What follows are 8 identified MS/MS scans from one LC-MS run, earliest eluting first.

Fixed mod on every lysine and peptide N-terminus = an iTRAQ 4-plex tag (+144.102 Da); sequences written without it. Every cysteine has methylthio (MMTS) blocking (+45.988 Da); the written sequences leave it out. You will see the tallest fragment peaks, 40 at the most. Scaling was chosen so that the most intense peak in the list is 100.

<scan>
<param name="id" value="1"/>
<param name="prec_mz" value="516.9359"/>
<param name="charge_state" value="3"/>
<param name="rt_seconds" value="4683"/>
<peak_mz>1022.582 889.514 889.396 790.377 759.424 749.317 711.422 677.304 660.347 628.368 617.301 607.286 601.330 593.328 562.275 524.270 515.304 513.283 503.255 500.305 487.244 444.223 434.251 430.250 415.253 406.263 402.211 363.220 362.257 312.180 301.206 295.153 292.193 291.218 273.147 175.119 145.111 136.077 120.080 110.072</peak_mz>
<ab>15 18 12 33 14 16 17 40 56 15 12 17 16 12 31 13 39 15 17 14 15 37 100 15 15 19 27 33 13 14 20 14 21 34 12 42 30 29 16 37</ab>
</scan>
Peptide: FAAPEVIDSYHR [99%]
From protein: Fructose-bisphosphate aldolase (DN052_07805, A0A2W1KP96)
Peak annotations:
b3	434.251
b5	660.347
y1	175.119
y5	677.304
imm(H)	110.072
b2	363.220
y6	790.377
y4	562.275
intact tag	145.111
imm(Y)	136.077
a3	406.263
imm(F)	120.080
y2	312.180
y2-NH3	295.153
b6	759.424

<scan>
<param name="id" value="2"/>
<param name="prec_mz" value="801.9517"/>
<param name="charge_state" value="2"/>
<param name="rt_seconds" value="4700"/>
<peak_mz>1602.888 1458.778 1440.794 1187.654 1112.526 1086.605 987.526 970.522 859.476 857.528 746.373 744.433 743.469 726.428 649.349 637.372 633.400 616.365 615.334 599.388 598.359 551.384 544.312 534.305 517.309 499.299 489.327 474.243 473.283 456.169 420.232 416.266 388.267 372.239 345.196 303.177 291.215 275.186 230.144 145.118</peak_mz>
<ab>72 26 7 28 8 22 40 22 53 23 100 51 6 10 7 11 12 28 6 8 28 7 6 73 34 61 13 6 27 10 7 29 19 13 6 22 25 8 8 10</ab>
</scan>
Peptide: GTLTVQLPDGGEK [99%]
From protein: Aspartyl/glutamyl-tRNA(Asn/Gln) amidotransferase subunit B (gatB, A0A2W1KDT3)
Peak annotations:
y6	746.373
y4	534.305
b4-H2O	499.299
y7	859.476
b6	744.433
y8	987.526
b4	517.309
b3	416.266
y10	1187.654
b5-H2O	598.359
y1	291.215
b7	857.528
b2	303.177
y9	1086.605
a3	388.267
b6-H2O	726.428
a2	275.186

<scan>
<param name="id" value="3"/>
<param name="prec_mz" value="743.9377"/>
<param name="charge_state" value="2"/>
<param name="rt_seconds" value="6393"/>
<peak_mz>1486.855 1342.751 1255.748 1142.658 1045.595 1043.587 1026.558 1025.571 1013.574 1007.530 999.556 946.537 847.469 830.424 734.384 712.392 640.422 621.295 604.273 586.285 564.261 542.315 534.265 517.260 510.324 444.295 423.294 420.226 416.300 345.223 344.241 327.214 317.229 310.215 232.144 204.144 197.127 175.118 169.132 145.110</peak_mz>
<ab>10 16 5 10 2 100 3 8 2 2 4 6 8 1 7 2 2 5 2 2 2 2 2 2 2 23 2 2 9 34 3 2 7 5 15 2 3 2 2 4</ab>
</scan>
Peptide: SLVPVILSGGTGSR [99%]
From protein: mannose-1-phosphate guanylyltransferase (DN052_11070, A0A2W1K2H7)
Peak annotations:
y11	1043.587
b2	345.223
b3	444.295
b1	232.144
y12	1142.658
a3	416.300
y9	847.469
y11-H2O	1025.571
a2	317.229
y8	734.384
y10	946.537
y13	1255.748
y7	621.295
int LVP	310.215
intact tag	145.110
y11-NH3	1026.558
b2-H2O	327.214
y6	534.265
b5	640.422
a1	204.144
y7-NH3	604.273
y1	175.118
y4	420.226
y9-NH3	830.424

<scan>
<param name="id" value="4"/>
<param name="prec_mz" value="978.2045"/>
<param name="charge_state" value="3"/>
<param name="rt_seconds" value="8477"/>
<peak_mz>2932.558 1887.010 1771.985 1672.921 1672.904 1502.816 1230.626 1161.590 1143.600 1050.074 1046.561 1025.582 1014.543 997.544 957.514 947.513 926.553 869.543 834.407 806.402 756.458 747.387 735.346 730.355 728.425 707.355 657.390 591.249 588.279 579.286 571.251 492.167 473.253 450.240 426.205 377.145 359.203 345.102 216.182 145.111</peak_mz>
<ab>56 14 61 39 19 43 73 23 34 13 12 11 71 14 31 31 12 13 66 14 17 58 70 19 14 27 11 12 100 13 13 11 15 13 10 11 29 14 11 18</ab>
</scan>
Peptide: VDNDFVIVDVGLKSEGPIPAEQFR [99%]
Peak annotations:
b4	588.279
y11	1230.626
y9	1014.543
b5	735.346
b6	834.407
y15	1771.985
y6	747.387
p	2932.558
y12	1502.816
y14	1672.921
y10	1143.600
y8	957.514
b7	947.513
b2	359.203
a5	707.355
b9	1161.590
y6-NH3	730.355
intact tag	145.111
b3	473.253
y16	1887.010
y18++	1050.074
y3	450.240
b4-NH3	571.251
y4	579.286
b8	1046.561
int NDF	377.145
a1	216.182

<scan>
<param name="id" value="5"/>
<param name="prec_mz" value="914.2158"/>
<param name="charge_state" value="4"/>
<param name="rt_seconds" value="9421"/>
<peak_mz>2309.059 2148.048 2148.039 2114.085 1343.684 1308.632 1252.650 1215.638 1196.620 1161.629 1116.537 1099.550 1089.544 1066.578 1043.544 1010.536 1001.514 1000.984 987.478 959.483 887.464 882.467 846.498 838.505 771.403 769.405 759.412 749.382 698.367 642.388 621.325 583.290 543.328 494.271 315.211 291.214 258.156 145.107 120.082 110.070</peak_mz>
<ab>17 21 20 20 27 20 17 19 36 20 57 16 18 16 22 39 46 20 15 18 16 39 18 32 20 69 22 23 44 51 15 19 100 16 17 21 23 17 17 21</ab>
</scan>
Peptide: LGIDVPVHGEPERNDM[+15.9949]VEYFGEQLAGFAFTR [90%]
From protein: 5-methyltetrahydropteroyltriglutamate--homocysteine methyltransferase (metE, B5ELU7)
Peak annotations:
b4	543.328
y7	769.405
b5	642.388
b17-NH3++	1001.514
y6	698.367
y8	882.467
y9	1010.536
y11	1196.620
b7	838.505
y12	1343.684
y2-H2O	258.156
imm(H)	110.070
b18	2148.048
b17-H2O++	1000.984
b10	1161.629
b2	315.211
intact tag	145.107
imm(F)	120.082
y4	494.271

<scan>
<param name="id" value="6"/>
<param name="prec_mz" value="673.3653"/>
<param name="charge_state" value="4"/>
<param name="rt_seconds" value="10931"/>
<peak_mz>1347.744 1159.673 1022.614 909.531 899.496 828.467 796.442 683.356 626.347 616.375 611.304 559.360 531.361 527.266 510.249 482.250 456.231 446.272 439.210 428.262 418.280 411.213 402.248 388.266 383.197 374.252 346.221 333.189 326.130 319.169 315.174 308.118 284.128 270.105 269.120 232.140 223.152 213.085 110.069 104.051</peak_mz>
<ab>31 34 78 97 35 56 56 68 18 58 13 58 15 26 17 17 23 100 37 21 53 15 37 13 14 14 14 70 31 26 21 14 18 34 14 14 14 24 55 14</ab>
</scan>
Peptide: STILGPDAMEALGMHLLLGVAHGSR [99%]
From protein: Probable cytosol aminopeptidase (pepA, B5EKZ2)
Peak annotations:
b3	446.272
y9	909.531
y10	1022.614
b2	333.189
y7	683.356
b5	616.375
b4	559.360
b7	828.467
y8	796.442
imm(H)	110.069
a3	418.280
y4-NH3	439.210
b8	899.496
y11	1159.673
int GMH	326.130
y13	1347.744
y5	527.266
y3	319.169
y4	456.231
b3-H2O	428.262
b2-H2O	315.174
y6	626.347
y5-NH3	510.249
a4	531.361
imm(M)	104.051
b1	232.140

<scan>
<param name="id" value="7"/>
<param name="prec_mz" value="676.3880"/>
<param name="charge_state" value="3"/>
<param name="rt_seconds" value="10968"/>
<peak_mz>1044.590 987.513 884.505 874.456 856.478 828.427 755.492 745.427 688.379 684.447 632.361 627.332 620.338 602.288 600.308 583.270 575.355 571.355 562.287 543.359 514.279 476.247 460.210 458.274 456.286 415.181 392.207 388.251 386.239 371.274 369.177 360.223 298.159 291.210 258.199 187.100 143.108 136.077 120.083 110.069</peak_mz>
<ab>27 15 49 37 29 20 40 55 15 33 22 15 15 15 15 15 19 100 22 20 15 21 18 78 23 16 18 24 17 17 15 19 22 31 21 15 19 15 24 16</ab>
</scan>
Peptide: IEALLAEVGLEGEALTVR [90%]
From protein: Sulfite reductase [NADPH] hemoprotein beta-component (cysI, B5EQW2)
Peak annotations:
b4	571.355
b3	458.274
y7	745.427
b7	884.505
b6	755.492
y8	874.456
b5	684.447
y10-NH3++	514.279

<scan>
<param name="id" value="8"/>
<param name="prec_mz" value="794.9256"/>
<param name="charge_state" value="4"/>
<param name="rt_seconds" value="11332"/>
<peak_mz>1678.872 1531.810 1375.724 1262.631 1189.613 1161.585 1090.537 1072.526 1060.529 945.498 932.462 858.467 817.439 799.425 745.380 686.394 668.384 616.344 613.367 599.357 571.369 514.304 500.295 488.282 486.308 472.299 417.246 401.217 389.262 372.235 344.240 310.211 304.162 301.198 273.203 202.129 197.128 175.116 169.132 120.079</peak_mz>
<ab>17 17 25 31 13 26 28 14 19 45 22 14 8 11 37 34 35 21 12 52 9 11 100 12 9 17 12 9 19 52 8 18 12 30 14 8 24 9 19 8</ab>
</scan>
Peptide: GVAQVSMDTGVPVIFGVLTTDSIEQAIER [99%]
From protein: 6,7-dimethyl-8-ribityllumazine synthase (ribH, B5ELV8)
Peak annotations:
b4	500.295
b5	599.357
b3	372.235
y8	945.498
y6	745.380
b6-H2O	668.384
b6	686.394
y11	1262.631
b2	301.198
b10	1090.537
y10	1161.585
y12	1375.724
int VP	197.128
b8	932.462
y5	616.344
int VP-CO	169.132
y9	1060.529
int PVI	310.211
a4	472.299
y14	1531.810
y15	1678.872
a2	273.203
b10-H2O	1072.526
y7	858.467
b11	1189.613
int PVIFGV	613.367
y2	304.162
y3	417.246
y4	488.282
b7-H2O	799.425
int PVIFG	514.304
y1	175.116
a5	571.369
b1	202.129
b7	817.439
a3	344.240
imm(F)	120.079

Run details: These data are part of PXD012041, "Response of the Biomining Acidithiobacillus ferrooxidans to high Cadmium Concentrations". Sampled organism(s): Acidithiobacillus ferrooxidans ATCC 53993. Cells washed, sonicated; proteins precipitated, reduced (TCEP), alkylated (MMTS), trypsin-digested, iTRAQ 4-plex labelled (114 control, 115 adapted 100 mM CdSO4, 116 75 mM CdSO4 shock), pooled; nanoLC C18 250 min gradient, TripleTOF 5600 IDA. The digest was prepared with trypsin. Measured on TripleTOF 5600.